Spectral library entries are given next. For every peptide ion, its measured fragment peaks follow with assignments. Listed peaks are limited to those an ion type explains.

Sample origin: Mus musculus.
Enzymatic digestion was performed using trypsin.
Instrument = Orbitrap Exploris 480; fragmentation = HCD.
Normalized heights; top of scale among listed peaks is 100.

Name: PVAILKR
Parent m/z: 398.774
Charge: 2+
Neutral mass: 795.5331
# mass/charge;Rel. Int. [%];Ion
84.08;6;immonium K-NH3
86.10;32;immonium L/I
169.13;57;a_2
175.12;22;y_1
197.13;21;b_2
268.17;7;b_3
416.30;8;y_3
529.38;19;y_4
583.39;7;y_5-NH3
600.42;100;y_5
699.49;32;y_6
END
Match confidence: 0.99